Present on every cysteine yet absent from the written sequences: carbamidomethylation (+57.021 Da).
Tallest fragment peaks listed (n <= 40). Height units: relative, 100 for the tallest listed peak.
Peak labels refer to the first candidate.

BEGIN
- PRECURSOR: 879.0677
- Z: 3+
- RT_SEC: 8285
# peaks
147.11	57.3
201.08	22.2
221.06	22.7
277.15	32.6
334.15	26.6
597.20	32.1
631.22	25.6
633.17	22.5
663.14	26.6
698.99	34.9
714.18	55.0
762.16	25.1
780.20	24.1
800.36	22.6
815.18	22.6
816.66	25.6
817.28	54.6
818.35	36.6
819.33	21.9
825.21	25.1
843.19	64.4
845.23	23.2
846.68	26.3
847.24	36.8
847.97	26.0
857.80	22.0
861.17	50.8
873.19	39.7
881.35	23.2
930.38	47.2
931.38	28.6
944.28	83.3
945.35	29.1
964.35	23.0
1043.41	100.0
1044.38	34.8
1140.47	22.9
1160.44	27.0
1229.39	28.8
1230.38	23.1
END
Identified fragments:
- 147.11: y1
- 714.18: y6
- 843.19: y7
- 944.28: y8
- 1229.39: y11
- 221.06: b2
- 334.15: b3
- 633.17: b6
- 817.28: b8
- 930.38: b9
- 846.68: b16++
- 825.21: y7-H2O
- 1043.41: y9 or b10
- 873.19: precursor-H2O+++
- 818.35: b8 iso1
- 931.38: b9 iso1
- 1230.38: y11 iso1
Putative peptide: YGLPDSLAILSEM(+15.99)GEVTEGMM(+31.99)DTK
Conf.: 0.50
Runners-up: YGLPDSLAILSEM(+15.99)GEVTEGM(+31.99)MDTK - 0.35
Protein match: PAT complex subunit CCDC47 (Ccdc47, Q9D024)
Species: Mus musculus
Neutral mass: 2634.181 Da

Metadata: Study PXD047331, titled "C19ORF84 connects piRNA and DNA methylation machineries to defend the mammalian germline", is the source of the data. The sample was sourced from Mus musculus. For digestion, trypsin was used. Instrument used: Orbitrap Fusion Lumos. Fragmentation used: HCD. Fragment m/z values are accurate only to about 0.5.